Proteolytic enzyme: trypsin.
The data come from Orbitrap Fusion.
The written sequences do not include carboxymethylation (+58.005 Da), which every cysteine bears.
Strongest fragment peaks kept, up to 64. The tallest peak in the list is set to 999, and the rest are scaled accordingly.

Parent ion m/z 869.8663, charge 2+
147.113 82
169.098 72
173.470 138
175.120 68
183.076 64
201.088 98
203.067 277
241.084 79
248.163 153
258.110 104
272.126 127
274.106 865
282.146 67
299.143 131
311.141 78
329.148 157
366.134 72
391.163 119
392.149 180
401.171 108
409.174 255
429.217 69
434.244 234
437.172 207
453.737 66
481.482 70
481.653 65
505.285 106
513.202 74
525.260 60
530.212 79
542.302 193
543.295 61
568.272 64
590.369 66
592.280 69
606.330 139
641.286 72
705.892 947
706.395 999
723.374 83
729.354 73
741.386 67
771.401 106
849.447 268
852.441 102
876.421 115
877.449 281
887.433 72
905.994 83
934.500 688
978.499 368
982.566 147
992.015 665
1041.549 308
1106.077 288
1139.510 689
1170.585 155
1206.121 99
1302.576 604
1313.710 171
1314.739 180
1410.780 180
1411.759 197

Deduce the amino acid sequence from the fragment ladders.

The precursor is at m/z 869.8663, its charge is 2+, and its neutral mass is 1737.718 Da.

The y series is read from the C-terminus and starts from water plus a proton (19.018):
y1 147.113: +128.095 = K
y2 248.163: +101.050 = T
y3 434.244: +186.081 = W
y4 505.285: +71.041 = A
y5 606.330: +101.045 = T
y ion 877.449: +271.119 = a gap, perhaps D + R
y ion 978.499: +101.050 = T
y ion 1139.510: +161.011 = C(+58.01)
y ion 1302.576: +163.066 = Y
MH+ - last y ion: 436.15 = a stretch of undetermined residues

Series: b; read from: N-terminus; start: a proton (1.007):
b2 203.067: +202.060 = a gap, perhaps A + M, or D + S
b3 274.106: +71.039 = A
b4 437.172: +163.066 = Y

Combined: [gap 202.060]AYYCT[gap 271.119]TAWTK. These steps give only the mass of each gap.

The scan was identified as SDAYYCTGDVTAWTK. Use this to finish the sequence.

SD accounts for the 202.060 gap (calc. 202.059).
GDV accounts for the 271.119 gap (calc. 271.117).
Peptide mass: 1737.719 Da (calculated).

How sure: firm
What each peak is: 147.11 [y1] | 203.07 [b2] | 248.16 [y2] | 272.13 [internal GDV] | 274.11 [b3] | 409.17 [a4] | 434.24 [y3] | 437.17 [b4] | 505.29 [y4] | 513.20 [internal DAYY] | 606.33 [y5] | 877.45 [y8] | 978.50 [y9] | 1139.51 [y10] | 1302.58 [y11]